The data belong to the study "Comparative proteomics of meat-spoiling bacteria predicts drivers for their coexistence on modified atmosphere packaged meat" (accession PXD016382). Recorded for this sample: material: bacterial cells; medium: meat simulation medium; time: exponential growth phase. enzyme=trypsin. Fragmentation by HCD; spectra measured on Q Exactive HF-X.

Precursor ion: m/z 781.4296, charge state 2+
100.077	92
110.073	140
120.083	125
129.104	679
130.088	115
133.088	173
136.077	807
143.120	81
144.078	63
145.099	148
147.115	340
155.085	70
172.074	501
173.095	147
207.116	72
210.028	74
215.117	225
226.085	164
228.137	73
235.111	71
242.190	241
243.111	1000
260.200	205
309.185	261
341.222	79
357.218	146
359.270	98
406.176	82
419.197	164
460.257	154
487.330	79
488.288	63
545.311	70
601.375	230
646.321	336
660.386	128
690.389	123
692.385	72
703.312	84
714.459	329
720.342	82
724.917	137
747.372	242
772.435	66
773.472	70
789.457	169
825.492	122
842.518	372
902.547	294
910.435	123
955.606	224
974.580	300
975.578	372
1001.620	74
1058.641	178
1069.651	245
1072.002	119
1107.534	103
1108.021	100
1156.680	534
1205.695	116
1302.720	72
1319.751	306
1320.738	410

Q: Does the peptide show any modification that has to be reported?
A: No, none to report.

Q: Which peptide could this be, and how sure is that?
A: NGAYSNLQLNQVIK, confident, 99%

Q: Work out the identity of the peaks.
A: 147.115 [y1], 260.200 [y2], 359.270 [y3], 487.330 [y4], 601.375 [y5], 714.459 [y6], 842.518 [y7], 955.606 [y8], 1069.651 [y9], 1156.680 [y10], 1319.751 [y11], 172.074 [b2], 243.111 [b3], 406.176 [b4], 720.342 [b7], 129.104 [y1-H2O], 130.088 [y1-NH3], 825.492 [y7-NH3], 1302.720 [y11-NH3], 226.085 [b3-NH3], 703.312 [b7-NH3], 144.078 [a2], 215.117 [a3], 207.116 [internal-AY-CO], 228.137 [internal-NL], 235.111 [internal-AY], 341.222 [internal-QVI], 136.077 [imm. Y]
Another precursor seems to contribute: LKDFGVIVTNASGLK (2+), giving 242.190 [b2], 357.218 [b3], 690.389 [y7], 789.457 [y8], 902.547 [y9], 1320.738 [y13]